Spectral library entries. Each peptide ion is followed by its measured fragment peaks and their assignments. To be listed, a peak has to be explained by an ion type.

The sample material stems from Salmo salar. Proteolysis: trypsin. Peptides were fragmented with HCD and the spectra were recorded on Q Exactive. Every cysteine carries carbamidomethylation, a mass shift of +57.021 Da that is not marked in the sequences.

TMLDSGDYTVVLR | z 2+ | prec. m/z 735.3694
104.053 / 6.5 = Imm-M
136.076 / 11.6 = Imm-Y
175.070 / 4.2 = int DS-CO
175.119 / 12.6 = y1
183.113 / 5.7 = int TV-H2O
201.124 / 8.1 = int TV
203.066 / 3.0 = int DS
205.101 / 100.0 = a2
217.137 / 5.1 = int ML-CO
229.119 / 9.3 = int LD
233.095 / 70.4 = b2
245.131 / 2.9 = int ML
279.097 / 3.1 = int DY
288.203 / 8.8 = y2
346.178 / 6.2 = b3
387.270 / 6.9 = y3
486.339 / 7.1 = y4
587.385 / 9.6 = y5
750.451 / 24.1 = y6
865.472 / 6.1 = y7
922.503 / 17.8 = y8
1009.532 / 32.4 = y9
1124.557 / 35.8 = y10
1237.640 / 23.5 = y11
Estimated probability: 99%

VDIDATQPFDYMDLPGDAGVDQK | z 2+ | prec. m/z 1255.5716
101.071 / 9.3 = Imm-Q
129.102 / 13.1 = y1-H2O
147.112 / 15.7 = y1
187.108 / 9.3 = a2
215.103 / 25.0 = b2
257.160 / 17.4 = y2-H2O
258.144 / 31.4 = y2-NH3
270.108 / 54.2 = int PGD
275.171 / 36.1 = y2
283.139 / 9.7 = int ATQ-H2O
288.118 / 19.8 = int DAT
300.155 / 13.6 = int IDA
301.150 / 10.0 = int ATQ
343.160 / 19.4 = int VDQ
344.143 / 32.3 = int DID
360.154 / 26.0 = int PFD
383.194 / 10.3 = int DLPG
390.197 / 31.0 = y3
398.164 / 18.9 = int PGDAG
415.181 / 33.9 = int DIDA
443.217 / 18.7 = b4
497.235 / 14.7 = int PGDAGV
514.248 / 16.4 = b5
546.288 / 28.3 = y5
597.291 / 26.3 = b6-H2O
615.295 / 11.2 = b6
617.324 / 41.3 = y6
725.348 / 16.0 = b7-H2O
743.357 / 10.4 = b7
769.279 / 10.5 = int PFDYMD
789.366 / 11.1 = y8
868.413 / 10.2 = y9-H2O
886.424 / 100.0 = y9
999.507 / 19.8 = y10
1114.527 / 10.1 = y11
1115.530 / 11.8 = y11 isotope
Estimated probability: 99%

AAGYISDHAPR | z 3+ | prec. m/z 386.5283
110.071 / 11.6 = Imm-H
115.087 / 100.0 = a2
129.065 / 5.1 = int AG
136.076 / 93.0 = Imm-Y
143.081 / 55.9 = b2
173.130 / 3.3 = int IS-CO
175.119 / 13.2 = y1
183.114 / 17.0 = int IS-H2O
193.097 / 65.7 = int GY-CO
201.123 / 9.6 = int IS
209.104 / 5.2 = int HA
221.092 / 24.6 = int GY
240.636 / 23.4 = y4++
255.145 / 4.0 = y2-NH3
272.171 / 28.8 = y2
292.129 / 9.1 = int AGY
332.661 / 10.2 = y6-H2O++
341.667 / 34.0 = y6++
343.210 / 24.3 = y3
389.201 / 5.4 = y7-H2O++
398.210 / 41.8 = y7++
411.160 / 9.1 = int SDHA
463.234 / 4.5 = y4-NH3
479.741 / 7.6 = y8++
480.268 / 65.0 = y4
499.241 / 4.1 = y9-H2O++
508.255 / 20.3 = y9++
543.767 / 9.6 = y10++
595.294 / 12.6 = y5
664.310 / 6.5 = y6-H2O
665.292 / 5.7 = y6-NH3
682.327 / 70.2 = y6
795.413 / 26.2 = y7
Estimated probability: 99%

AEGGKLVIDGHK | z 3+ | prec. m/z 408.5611
102.055 / 31.0 = Imm-E
110.071 / 29.7 = Imm-H
129.102 / 100.0 = y1-H2O
130.086 / 16.4 = y1-NH3
147.112 / 34.3 = y1
173.092 / 78.3 = a2
201.087 / 19.3 = b2
243.144 / 17.6 = int GGK
284.170 / 8.2 = y2
310.114 / 11.9 = int DGH
323.180 / 10.6 = y3-H2O
324.164 / 10.4 = y3-NH3
341.193 / 16.0 = y3
356.228 / 18.0 = int GGKL
423.197 / 9.3 = int IDGH
446.272 / 15.9 = y8-H2O++
456.219 / 17.8 = y4
569.302 / 24.7 = y5
668.364 / 17.8 = y6
781.456 / 11.1 = y7
Estimated probability: 99%